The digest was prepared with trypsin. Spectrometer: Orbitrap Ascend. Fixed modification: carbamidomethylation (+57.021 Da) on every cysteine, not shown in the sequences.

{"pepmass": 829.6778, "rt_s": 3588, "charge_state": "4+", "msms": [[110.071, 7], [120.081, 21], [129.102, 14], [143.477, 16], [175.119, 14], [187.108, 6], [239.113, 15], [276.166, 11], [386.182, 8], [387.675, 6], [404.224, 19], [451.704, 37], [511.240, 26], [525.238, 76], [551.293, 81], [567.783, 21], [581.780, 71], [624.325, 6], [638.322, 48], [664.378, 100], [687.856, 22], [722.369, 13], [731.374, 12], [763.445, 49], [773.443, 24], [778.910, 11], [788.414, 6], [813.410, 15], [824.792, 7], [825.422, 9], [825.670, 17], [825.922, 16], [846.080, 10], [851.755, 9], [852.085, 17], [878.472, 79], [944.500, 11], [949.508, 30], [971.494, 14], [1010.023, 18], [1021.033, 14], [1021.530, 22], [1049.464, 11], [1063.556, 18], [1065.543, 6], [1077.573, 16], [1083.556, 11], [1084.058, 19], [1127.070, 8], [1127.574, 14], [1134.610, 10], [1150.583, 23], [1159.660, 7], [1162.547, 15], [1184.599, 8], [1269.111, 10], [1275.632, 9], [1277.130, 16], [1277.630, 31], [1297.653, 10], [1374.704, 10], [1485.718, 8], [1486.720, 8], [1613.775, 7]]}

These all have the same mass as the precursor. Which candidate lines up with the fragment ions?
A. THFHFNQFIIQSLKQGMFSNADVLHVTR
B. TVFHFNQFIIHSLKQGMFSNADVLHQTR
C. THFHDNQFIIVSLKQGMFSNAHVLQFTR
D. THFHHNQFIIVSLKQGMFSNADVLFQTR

D, which is THFHHNQFIIVSLKQGMFSNADVLFQTR. Matched fragment ions of the b and y series: 4 for A, 9 for B, 9 for C and 36 for D.

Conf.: 99%
Peak labels: 110.07 -> imm H, 120.08 -> imm F, 175.12 -> y1, 187.11 -> internal-VS, 239.11 -> b2, 276.17 -> y2, 386.18 -> b3, 387.68 -> b6^2, 404.22 -> y3, 451.70 -> b7^2, 525.24 -> b8^2, 551.29 -> y4, 581.78 -> b9^2, 638.32 -> b10^2, 664.38 -> y5, 687.86 -> b11^2, 722.37 -> b12-H2O^2, 731.37 -> b12^2, 763.45 -> y6, 778.91 -> b13-H2O^2, 813.41 -> b21^3, 825.42 -> precursor-NH3^4, 825.67 -> precursor-NH3^4 isotope, 825.92 -> precursor-NH3^4 2nd isotope, 851.76 -> b22^3, 852.09 -> b22^3 isotope, 878.47 -> y7, 944.50 -> b16^2, 949.51 -> y8, 971.49 -> y17^2, 1010.02 -> b17^2, 1021.03 -> y18^2, 1021.53 -> y18^2 isotope, 1049.46 -> b8, 1063.56 -> y9, 1077.57 -> y19^2, 1083.56 -> b18^2, 1084.06 -> b18^2 isotope, 1127.07 -> b19^2, 1127.57 -> b19^2 isotope, 1150.58 -> y10, 1162.55 -> b9, 1275.63 -> b10, 1277.13 -> b22^2, 1277.63 -> b22^2 isotope, 1297.65 -> y11, 1374.70 -> b11, 1485.72 -> y13, 1486.72 -> y13 isotope, 1613.78 -> y14